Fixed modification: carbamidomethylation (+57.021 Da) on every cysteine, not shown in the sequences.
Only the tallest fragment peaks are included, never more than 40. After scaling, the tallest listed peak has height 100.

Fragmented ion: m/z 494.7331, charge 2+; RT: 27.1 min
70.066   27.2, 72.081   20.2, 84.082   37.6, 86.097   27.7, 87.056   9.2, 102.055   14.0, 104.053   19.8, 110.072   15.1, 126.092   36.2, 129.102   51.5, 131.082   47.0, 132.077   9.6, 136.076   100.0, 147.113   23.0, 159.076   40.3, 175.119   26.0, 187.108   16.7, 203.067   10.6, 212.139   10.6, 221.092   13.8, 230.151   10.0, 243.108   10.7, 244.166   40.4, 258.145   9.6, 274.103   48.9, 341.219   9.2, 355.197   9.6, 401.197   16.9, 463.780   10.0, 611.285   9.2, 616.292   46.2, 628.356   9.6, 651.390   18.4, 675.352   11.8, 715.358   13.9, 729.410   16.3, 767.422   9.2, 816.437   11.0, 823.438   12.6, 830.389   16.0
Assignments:
  147.113 y1
  244.166 y2
  616.292 y6
  715.358 y7
  830.389 y8
  159.076 b2
  274.103 b3
  129.102 y1-H2O
  355.197 y3-H2O
  131.082 a2
  70.066 immonium P
  72.081 immonium V
  84.082 immonium K-NH3
  102.055 immonium E
Peptide call: SADVGGEEPK
How sure: 0.99
Chemical formula: C40H65N11O18
Calculated mass: 987.4509 Da
Precursor error: +0.8 ppm
Matched intensity: 49%
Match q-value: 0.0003
Residues whose order the peaks leave open: S1-A2, G5-E8

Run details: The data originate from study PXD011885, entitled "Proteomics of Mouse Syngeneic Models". Organism(s): Mus musculus. Conditions of this sample: strain: EMT6; tumor type: breast cancer; extract: membrane-enriched fraction. Digestion protease: trypsin. Instrument and fragmentation method: Q Exactive, HCD.